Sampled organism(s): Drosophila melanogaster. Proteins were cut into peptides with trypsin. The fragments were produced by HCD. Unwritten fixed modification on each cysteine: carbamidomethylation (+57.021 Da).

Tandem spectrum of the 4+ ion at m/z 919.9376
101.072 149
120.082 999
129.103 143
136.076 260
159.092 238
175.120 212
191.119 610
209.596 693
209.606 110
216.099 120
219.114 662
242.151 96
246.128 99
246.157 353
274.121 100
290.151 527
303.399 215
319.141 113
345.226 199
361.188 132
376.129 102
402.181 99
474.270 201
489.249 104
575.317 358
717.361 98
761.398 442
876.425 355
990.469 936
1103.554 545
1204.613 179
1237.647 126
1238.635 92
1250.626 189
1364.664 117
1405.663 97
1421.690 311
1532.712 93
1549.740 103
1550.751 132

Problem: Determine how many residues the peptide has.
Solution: It has 33 residues.

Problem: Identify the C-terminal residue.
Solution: Arginine, symbol R.

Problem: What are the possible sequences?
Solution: AFAAGADIKEMVGNTYSQCIQGNFLNDWTEVAR
ID confidence: 99%

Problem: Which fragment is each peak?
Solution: 175.120 y1, 246.157 y2, 345.226 y3, 474.270 y4, 575.317 y5, 761.398 y6, 876.425 y7, 990.469 y8, 1103.554 y9, 1250.626 y10, 1364.664 y11, 1421.690 y12, 1549.740 y13, 219.114 b2, 290.151 b3, 361.188 b4, 489.249 b6, 717.361 b8, 1204.613 b12, 1532.712 y13-NH3, 191.119 a2, 216.099 int. NT, 242.151 int. IQ, 246.128 int. CI-CO, 274.121 int. CI, 319.141 int. GNF, 376.129 int. SQC, 402.181 int. QCI, 101.072 immonium Q, 120.082 immonium F, 136.076 immonium Y, 159.092 immonium W, 1550.751 y13 M+1

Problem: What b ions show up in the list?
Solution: b2, b3, b4, b6, b8 and b12.